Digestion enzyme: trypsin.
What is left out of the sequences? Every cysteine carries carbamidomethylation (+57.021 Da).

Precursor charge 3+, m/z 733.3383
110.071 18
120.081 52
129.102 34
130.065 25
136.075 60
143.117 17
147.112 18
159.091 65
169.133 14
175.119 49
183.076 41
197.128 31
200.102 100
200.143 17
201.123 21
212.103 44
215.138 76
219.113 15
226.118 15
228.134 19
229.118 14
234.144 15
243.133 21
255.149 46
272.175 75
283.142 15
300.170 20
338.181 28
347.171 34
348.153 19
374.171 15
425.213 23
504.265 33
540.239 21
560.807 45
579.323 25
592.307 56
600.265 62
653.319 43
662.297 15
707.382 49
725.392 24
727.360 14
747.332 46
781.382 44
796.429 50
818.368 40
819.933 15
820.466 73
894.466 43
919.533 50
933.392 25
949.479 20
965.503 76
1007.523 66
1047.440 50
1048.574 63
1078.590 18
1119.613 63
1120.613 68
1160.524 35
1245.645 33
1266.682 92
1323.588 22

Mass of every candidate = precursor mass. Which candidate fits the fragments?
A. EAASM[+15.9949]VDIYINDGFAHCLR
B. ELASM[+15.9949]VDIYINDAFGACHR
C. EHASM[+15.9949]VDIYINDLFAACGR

Candidate B, ELASM[+15.9949]VDIYINDAFGACHR.

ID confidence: 99%
Annotated peaks: imm(H) (110.07); imm(F) (120.08); imm(Y) (136.08); y1 (175.12); a2 (215.14); b2 (243.13); int. AFGA (347.17); y6++ (374.17); y5 (600.27); y11++ (662.30); y6 (747.33); y7 (818.37); y8 (933.39); y9 (1047.44); y10 (1160.52); y11 (1323.59)